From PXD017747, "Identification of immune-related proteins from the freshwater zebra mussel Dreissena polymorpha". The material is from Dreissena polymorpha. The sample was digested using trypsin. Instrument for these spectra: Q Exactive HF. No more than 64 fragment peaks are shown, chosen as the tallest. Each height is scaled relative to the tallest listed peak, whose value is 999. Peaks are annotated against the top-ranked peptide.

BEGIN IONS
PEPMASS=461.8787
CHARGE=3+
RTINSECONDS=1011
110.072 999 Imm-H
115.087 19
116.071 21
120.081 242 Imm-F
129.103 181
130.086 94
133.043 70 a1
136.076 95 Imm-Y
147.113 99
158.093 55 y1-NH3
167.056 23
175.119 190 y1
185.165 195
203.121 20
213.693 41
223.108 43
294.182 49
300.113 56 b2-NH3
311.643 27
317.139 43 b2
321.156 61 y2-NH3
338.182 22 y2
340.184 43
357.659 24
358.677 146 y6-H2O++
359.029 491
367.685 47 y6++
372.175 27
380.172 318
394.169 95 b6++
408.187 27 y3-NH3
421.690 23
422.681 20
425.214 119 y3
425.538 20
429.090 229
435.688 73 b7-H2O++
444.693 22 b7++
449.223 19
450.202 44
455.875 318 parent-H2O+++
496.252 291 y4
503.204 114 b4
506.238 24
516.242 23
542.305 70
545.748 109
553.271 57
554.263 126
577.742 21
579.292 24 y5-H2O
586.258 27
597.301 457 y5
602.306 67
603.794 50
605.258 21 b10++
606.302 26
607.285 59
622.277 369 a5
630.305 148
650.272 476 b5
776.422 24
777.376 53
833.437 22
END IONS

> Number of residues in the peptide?
11 amino acid residues.

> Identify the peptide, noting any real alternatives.
C[+57.0215]REGFHTASYR
Confidence: confident, 99%
Competing matches: -

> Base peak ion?
Identity of m/z 110.072: Imm-H - the immonium ion of histidine.

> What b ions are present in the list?
b2, b4, b5, b6, b7 and b10.

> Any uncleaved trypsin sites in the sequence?
Yes: after R2 (1 in all).